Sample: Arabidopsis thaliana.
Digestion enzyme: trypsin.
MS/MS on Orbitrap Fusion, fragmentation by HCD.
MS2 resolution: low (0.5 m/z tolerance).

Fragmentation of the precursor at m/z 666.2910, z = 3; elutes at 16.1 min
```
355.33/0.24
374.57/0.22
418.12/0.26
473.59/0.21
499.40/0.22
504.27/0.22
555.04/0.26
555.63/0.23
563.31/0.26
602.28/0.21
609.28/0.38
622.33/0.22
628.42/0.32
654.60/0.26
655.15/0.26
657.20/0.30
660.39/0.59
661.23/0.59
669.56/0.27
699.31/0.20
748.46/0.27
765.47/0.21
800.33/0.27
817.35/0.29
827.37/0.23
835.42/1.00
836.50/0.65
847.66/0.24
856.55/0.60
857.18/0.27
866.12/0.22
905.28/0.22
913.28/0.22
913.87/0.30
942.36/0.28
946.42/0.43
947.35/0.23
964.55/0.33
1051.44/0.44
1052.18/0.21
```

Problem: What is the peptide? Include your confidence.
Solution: NGDGEKDTESESDETKQK
Match confidence: 99%

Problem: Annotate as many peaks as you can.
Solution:
y4: 504.27
y6: 748.46
y7: 835.42
y8: 964.55
y9: 1051.44
y14++: 827.37
y16++: 913.87
y16+++: 609.28
y17++: 942.36
y17+++: 628.42
b8: 817.35
b9: 946.42
b9++: 473.59
b8-NH3: 800.33
precursor-H2O+++: 660.39
y7 13C: 836.50
b9 13C: 947.35

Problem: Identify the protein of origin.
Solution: Probable methyltransferase PMT24 (At1g29470, Q6NPR7), residues 131 to 148; the same sequence is also encoded elsewhere (other genes: 3).

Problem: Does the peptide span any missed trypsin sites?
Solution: The missed-cleavage count is 2, with no cut after K6 and K16.

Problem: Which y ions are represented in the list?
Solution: y4, y6, y7, y8, y9, y14, y16 and y17.